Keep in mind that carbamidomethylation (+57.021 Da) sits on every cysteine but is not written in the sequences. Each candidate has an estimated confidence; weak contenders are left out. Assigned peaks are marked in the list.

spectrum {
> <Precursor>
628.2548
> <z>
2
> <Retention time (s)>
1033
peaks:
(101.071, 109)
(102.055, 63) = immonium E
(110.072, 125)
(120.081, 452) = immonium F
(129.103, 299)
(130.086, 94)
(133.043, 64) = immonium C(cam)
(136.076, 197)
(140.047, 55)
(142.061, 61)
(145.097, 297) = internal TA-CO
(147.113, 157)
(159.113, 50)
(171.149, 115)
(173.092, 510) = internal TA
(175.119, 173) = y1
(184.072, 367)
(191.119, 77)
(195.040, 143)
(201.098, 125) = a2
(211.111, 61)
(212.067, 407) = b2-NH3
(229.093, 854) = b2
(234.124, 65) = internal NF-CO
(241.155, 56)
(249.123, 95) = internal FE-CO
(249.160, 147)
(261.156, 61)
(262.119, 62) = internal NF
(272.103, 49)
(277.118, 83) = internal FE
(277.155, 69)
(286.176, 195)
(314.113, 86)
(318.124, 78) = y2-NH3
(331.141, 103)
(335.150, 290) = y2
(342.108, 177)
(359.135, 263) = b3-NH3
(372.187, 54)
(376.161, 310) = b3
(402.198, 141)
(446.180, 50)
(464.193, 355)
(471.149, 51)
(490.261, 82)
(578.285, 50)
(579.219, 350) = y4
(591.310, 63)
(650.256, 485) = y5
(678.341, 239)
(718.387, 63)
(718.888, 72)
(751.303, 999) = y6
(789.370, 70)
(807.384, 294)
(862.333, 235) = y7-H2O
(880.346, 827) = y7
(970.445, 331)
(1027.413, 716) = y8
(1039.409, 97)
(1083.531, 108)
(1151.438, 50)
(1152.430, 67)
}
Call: NNFETAEDCR
Confidence in the match: more likely than not
Close rivals: n/a
Neutral mass: 1254.495 Da

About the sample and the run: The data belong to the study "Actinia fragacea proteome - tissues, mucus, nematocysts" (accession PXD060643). The material is from Actinia fragacea. Sample conditions: extract: SDT buffer protein extract, trypsin digest. Digestion was done with trypsin. The fragmentation method was HCD, and the measurements were made on Q Exactive HF.